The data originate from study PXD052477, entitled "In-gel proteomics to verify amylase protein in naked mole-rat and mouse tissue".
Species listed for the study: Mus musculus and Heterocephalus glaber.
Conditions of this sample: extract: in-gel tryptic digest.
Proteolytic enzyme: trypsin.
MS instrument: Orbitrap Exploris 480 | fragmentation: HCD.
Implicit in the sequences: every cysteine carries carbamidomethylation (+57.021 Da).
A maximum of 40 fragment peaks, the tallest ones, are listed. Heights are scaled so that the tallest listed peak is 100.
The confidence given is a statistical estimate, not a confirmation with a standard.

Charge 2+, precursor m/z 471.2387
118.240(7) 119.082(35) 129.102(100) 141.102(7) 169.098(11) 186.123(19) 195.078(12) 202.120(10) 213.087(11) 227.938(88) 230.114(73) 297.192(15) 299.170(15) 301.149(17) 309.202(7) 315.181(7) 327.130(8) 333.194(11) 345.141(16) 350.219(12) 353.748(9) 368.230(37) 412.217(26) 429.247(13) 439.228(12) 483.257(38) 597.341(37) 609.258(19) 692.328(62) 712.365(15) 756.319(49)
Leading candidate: TQDPAKAPN (98%)
PTMs: none
Elemental formula: C39H64N12O15
Calculated mass: 940.4614 Da
Precursor error: +1.5 ppm
Matched intensity: 41%
Cleavages seen: 5 of 8
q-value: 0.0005
Precursor neutral mass: 940.463 Da
Cleavage: one end was not made by the enzyme
Interpreted peaks: 230.114 is b2; 483.257 is y5-NH3; 597.341 is y6; 368.230 is internal PAKA; 412.217 is y4-NH3; 301.149 is y3; 345.141 is b3; 299.170 is y6++; 712.365 is b7; 297.192 is internal PAK; 429.247 is y4; 213.087 is b2-NH3; 202.120 is a2; 327.130 is b3-H2O